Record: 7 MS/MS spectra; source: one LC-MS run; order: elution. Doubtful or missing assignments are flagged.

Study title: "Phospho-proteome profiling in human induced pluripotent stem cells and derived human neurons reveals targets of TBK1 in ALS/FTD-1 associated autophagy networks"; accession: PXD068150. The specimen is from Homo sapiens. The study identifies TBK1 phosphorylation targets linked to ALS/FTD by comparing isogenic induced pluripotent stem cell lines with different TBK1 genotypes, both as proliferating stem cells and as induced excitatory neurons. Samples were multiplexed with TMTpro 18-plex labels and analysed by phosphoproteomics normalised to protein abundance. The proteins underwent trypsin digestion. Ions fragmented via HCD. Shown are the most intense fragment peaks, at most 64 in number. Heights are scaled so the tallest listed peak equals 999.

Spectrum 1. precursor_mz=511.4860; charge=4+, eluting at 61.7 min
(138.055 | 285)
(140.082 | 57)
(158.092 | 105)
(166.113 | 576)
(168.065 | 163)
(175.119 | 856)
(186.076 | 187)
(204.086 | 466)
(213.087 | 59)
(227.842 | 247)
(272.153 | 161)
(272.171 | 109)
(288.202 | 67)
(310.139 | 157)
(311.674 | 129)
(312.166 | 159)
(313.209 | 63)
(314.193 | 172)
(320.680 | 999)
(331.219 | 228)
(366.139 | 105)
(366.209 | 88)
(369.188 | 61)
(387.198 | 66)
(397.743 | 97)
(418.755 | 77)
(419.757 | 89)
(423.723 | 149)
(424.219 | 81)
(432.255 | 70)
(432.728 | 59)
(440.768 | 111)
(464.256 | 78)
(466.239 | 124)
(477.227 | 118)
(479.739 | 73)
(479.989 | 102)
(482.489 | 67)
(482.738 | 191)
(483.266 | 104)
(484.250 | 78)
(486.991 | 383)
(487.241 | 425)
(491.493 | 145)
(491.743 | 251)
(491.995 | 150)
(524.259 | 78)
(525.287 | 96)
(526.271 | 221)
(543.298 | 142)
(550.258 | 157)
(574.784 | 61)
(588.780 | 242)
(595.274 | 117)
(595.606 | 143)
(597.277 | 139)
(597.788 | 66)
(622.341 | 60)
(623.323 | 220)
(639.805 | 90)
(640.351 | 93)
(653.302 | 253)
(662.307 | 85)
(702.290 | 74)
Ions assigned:
ion	m/z
y1+	175.119
y2+	331.219
y2++	166.113
y4+	543.298
y4++	272.153
y5+	640.351
y5++	320.680
y10++	550.258
b10++	702.290
y1-NH3+	158.092
y2-H2O+	313.209
y2-NH3+	314.193
y4-H2O+	525.287
y4-NH3+	526.271
y5-H2O+	622.341
y5-NH3+	623.323
y5-H2O++	311.674
y5-NH3++	312.166
b4-H3PO4++	366.209
b5-H3PO4++	423.723
b8-H3PO4++	524.259
b9-H3PO4++	588.780
b10-H3PO4++	653.302
parent-H3PO4++++	486.991
int. PD	213.087
int. PPD	310.139
int. PDR	369.188
int. PPDR	466.239
parent-H3PO4++++ iso1	487.241
Peptide call: (+304.21)-NRS(+79.97)SDGGSEEPPDRR, probability 50%; (+304.21)-NRSS(+79.97)DGGSEEPPDRR, probability 50%
These differ only in where the modification sits.

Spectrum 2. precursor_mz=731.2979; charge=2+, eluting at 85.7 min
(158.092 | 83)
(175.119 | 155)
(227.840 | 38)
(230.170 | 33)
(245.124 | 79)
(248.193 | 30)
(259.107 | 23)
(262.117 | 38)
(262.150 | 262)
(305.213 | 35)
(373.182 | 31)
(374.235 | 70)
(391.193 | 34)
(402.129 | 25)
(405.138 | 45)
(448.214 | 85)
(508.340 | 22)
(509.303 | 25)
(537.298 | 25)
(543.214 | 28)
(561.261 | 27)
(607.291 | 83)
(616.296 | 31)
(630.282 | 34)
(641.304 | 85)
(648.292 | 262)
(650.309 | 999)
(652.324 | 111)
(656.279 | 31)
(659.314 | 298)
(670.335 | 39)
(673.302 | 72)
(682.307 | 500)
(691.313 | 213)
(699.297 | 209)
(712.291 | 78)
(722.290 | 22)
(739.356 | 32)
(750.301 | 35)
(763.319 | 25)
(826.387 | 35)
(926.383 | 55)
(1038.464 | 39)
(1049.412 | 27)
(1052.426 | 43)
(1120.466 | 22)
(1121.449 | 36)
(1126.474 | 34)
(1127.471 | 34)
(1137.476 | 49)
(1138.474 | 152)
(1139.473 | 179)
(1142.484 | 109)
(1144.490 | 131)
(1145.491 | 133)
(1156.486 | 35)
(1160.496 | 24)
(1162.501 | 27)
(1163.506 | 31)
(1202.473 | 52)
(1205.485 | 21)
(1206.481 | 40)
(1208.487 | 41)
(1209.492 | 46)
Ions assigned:
ion	m/z
y1+	175.119
y2+	262.150
y3+	391.193
y6+	712.291
b3+	750.301
y1-NH3+	158.092
y2-NH3+	245.124
y3-H2O+	373.182
y5-CH4SO+	561.261
y6-CH4SO+	648.292
y7-CH4SO+	763.319
y8-CH4SO+	926.383
b2-H3PO4+	537.298
b3-H3PO4+	652.324
b4-H3PO4+	739.356
b5-H3PO4+	826.387
parent-H3PO4++	682.307
parent-CH4SO++	699.297
parent-H2O++	722.290
cleaved tag	305.213
Peptide call: (+304.21)-S(+79.97)YDSSM(+15.99)ESR, probability 99%

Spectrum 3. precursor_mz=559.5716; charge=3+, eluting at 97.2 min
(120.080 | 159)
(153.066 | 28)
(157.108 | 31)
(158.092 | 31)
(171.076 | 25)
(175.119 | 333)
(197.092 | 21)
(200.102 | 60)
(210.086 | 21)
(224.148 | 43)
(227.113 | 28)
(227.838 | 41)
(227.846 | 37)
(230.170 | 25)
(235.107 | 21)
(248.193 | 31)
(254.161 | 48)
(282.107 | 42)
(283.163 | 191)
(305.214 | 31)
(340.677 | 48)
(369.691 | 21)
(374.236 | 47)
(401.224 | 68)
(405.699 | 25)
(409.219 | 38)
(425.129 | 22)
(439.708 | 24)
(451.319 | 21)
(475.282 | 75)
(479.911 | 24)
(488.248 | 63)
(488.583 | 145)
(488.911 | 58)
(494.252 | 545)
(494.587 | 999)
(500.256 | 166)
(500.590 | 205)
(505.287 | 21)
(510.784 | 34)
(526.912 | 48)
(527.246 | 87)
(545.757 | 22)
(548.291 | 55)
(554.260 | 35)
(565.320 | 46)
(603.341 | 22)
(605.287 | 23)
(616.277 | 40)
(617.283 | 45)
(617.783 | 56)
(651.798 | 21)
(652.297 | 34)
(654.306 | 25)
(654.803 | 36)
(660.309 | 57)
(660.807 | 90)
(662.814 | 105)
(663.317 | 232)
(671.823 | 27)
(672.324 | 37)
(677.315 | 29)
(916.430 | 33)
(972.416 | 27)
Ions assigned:
ion	m/z
y1+	175.119
y4+	565.320
y4++	283.163
y5++	340.677
y1-H2O+	157.108
y1-NH3+	158.092
y3-NH3+	401.224
y4-NH3+	548.291
y5-NH3+	663.317
y7-H3PO4++	439.708
y9-H3PO4++	554.260
b2-H3PO4+	475.282
b3-H3PO4+	603.341
parent-H3PO4+++	526.912
imm F	120.080
cleaved tag	305.214
parent-H3PO4+++ iso1	527.246
Peptide call: (+304.21)-S(+79.97)TQS(+79.97)EDFSRR, probability 90%; (+304.21)-ST(+79.97)QS(+79.97)EDFSRR, probability 5%
These differ only in where the modification sits.

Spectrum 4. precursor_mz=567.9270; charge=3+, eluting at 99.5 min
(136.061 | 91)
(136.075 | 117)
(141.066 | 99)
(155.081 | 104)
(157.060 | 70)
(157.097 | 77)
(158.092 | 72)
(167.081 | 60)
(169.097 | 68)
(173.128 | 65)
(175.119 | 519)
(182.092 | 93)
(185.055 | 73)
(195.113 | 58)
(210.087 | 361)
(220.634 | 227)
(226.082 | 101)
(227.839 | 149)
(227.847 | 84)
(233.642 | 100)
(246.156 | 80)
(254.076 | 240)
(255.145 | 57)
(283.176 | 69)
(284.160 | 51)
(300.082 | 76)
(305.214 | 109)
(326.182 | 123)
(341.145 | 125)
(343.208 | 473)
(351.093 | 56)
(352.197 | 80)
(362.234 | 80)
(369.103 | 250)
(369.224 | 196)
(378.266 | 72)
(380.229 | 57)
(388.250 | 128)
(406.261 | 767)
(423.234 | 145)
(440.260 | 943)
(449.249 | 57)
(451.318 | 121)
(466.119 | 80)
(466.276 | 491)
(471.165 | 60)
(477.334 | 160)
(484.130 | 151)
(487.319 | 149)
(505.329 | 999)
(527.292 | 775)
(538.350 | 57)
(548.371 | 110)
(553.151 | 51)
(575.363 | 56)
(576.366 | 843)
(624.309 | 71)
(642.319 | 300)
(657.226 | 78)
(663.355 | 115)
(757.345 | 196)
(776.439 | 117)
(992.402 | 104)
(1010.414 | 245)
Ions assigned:
ion	m/z
y1+	175.119
y2+	246.156
y3+	343.208
y4+	440.260
y4++	220.634
y5+	527.292
y6+	642.319
y7+	757.345
b1+	406.261
b2+	505.329
b3+	576.366
y1-NH3+	158.092
y3-NH3+	326.182
y4-NH3+	423.234
y5-H2O++	255.145
y6-H2O+	624.309
b2-H2O+	487.319
a1+	378.266
a2+	477.334
a3+	548.371
int. PA	169.097
int. PP	195.113
cleaved tag	305.214
Peptide call: (+304.21)-TVASS(+79.97)DDDSPPAR, probability 60%; (+304.21)-TVAS(+79.97)SDDDSPPAR, probability 40%
These differ only in where the modification sits.

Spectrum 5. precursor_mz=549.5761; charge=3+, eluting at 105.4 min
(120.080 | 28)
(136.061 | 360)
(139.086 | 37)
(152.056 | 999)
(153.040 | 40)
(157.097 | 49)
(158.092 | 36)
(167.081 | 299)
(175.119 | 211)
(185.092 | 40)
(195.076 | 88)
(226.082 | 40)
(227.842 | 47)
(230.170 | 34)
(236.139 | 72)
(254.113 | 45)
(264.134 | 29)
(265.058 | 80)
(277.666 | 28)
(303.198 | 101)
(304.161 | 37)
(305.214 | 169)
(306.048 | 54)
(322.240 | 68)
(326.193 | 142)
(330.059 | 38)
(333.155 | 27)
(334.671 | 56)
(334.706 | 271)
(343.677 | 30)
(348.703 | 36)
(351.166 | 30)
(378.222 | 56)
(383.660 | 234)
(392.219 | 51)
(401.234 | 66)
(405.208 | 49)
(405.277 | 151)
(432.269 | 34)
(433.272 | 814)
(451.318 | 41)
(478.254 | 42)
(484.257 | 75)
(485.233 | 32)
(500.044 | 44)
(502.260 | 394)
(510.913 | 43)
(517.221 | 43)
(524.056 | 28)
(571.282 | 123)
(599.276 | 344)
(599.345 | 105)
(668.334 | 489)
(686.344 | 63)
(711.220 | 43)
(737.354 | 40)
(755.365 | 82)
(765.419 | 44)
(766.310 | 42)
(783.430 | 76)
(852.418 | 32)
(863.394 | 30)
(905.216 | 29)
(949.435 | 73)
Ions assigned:
ion	m/z
y1+	175.119
y2+	304.161
y3+	405.208
y4+	502.260
y6+	766.310
y6++	383.660
b1+	433.272
y1-NH3+	158.092
y4-NH3+	485.233
y5-H3PO4+	571.282
y6-H3PO4+	668.334
y6-H3PO4++	334.671
y7-H3PO4+	755.365
y8-H3PO4+	852.418
b3-H3PO4+	599.345
b5-H3PO4+	783.430
b5-H2O+	863.394
a1+	405.277
int. PS-CO	157.097
int. PS-H2O	167.081
int. PS	185.092
int. PS(+79.97)	265.058
cleaved tag	305.214
Peptide call: (+304.21)-QPS(+79.97)PSPS(+79.97)PTER, probability 99%

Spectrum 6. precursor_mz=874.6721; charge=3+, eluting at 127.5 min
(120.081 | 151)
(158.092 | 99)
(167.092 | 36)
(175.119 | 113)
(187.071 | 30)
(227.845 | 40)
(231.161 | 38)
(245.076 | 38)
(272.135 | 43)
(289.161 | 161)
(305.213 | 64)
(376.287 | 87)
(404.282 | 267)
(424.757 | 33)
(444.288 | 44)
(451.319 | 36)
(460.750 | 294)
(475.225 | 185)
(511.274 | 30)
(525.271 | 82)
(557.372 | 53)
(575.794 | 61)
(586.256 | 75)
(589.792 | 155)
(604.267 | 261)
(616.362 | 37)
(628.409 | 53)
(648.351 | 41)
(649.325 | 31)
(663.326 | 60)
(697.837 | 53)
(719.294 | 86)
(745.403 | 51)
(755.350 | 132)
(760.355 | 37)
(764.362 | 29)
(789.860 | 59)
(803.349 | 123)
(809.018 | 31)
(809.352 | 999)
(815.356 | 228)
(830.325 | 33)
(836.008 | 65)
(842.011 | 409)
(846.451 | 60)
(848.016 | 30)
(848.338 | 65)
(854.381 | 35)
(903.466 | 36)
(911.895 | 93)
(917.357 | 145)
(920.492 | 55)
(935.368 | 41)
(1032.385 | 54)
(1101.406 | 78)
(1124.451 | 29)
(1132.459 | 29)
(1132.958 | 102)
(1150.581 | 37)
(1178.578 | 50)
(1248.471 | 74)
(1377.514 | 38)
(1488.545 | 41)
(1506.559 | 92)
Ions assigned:
ion	m/z
y1+	175.119
y3+	289.161
y5+	475.225
y6+	604.267
y7+	719.294
y8+	848.338
b1++	231.161
b5+	920.492
b5++	460.750
b6++	525.271
b7+	1178.578
b7++	589.792
b8++	663.326
y1-NH3+	158.092
y3-NH3+	272.135
y6-H2O+	586.256
y8-H2O+	830.325
y9-H3PO4+	917.357
y10-H3PO4+	1032.385
b2-NH3+	557.372
b3-NH3+	628.409
b5-NH3+	903.466
b9-H3PO4++	697.837
b10-H3PO4++	755.350
a7+	1150.581
parent-H3PO4+++	842.011
int. EG	187.071
int. DE	245.076
imm F	120.081
cleaved tag	305.213
Peptide call: (+304.21)-RIAC(+57.02)DEEFS(+79.97)DS(+79.97)EDEGEGGR, probability 99%

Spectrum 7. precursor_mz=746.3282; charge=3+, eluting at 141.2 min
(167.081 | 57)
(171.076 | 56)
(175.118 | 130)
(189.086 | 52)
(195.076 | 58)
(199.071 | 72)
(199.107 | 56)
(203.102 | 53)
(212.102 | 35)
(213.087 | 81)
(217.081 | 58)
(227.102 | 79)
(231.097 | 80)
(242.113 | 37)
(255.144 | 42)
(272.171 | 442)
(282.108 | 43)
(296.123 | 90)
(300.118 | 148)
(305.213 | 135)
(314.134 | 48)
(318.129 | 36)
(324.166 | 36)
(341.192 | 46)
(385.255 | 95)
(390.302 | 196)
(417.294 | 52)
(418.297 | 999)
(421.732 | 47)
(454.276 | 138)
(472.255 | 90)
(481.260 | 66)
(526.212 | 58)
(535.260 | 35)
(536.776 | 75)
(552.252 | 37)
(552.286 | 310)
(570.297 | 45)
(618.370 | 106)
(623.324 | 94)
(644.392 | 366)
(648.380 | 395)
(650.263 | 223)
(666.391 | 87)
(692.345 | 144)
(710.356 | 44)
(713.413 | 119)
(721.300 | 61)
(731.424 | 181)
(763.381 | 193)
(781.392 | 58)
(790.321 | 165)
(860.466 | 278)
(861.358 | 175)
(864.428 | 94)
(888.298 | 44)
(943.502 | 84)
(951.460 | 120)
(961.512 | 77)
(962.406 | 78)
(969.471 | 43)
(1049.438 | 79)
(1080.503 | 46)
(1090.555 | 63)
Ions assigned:
ion	m/z
y1+	175.118
y2+	272.171
y5+	650.263
y6+	721.300
y7+	888.298
b1+	418.297
b3+	644.392
b4+	731.424
b5+	860.466
b6+	961.512
b7+	1090.555
y2-NH3+	255.144
y3-H3PO4+	341.192
y5-H3PO4+	552.286
y6-H3PO4+	623.324
y7-H3PO4+	790.321
y8-H3PO4+	861.358
y9-H3PO4+	962.406
y10-H3PO4+	1049.438
b4-H2O+	713.413
b6-H2O+	943.502
a1+	390.302
int. ST-H2O	171.076
int. ST	189.086
int. ES-H2O	199.071
int. PE-CO	199.107
int. ET-CO	203.102
int. PN	212.102
int. ET-H2O	213.087
int. ES	217.081
int. PE	227.102
int. ET	231.097
int. PES-H2O	296.123
int. SET-H2O	300.118
int. PES	314.134
int. SET	318.129
cleaved tag	305.213
Peptide call: (+304.21)-IPESETESTAS(+79.97)APNS(+79.97)PR, probability 90%; (+304.21)-IPESETEST(+79.97)ASAPNS(+79.97)PR, probability 5%
These differ only in where the modification sits.